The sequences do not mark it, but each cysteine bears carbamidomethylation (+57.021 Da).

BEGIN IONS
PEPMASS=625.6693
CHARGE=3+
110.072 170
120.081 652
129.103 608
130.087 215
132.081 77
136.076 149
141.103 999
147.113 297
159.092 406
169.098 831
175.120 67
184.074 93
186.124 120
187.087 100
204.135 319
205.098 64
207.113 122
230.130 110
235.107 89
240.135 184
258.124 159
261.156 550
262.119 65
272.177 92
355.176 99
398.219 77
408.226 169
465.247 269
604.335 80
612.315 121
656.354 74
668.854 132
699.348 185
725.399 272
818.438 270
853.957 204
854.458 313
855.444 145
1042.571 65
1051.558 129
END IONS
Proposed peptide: APAWIERPVGVSFGFGGK (0.99)
Molecular formula: C89H131N23O22; Monoisotopic mass: 1873.9839 Da; Bond coverage: 14 of 17; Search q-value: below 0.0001; Species: Neurospora crassa; Observed mass: 1873.986 Da; Residues whose order the peaks leave open: A1-P2, P8-V9, G10-V11
Fragment annotation:
147.113,y1
204.135,y2
261.156,y3
408.226,y4
465.247,y5
612.315,y6
699.348,y7
855.444,y9
1051.558,y11
604.335,y12^2
668.854,y13^2
725.399,y14^2
818.438,y15^2
853.957,y16^2
169.098,b2
240.135,b3
129.103,y1-H2O
130.087,y1-NH3
186.124,y2-H2O
141.103,a2
205.098,int FG
207.113,int SF-CO
230.130,int AW-CO
235.107,int SF
258.124,int AW
262.119,int GFG
355.176,int PAW
120.081,immonium F
159.092,immonium W
854.458,y16^2 iso1

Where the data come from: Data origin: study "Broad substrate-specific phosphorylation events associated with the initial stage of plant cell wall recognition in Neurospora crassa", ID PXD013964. Derived from Neurospora crassa. Sample conditions: strain: FGSC 2489; genotype: wild type; medium: Vogel's salts, pre-grown on 2% sucrose; treatment: cellobiose; dose: 0.5%; time: 2 minute. The proteins underwent trypsin digestion. The measurements were made on Q Exactive.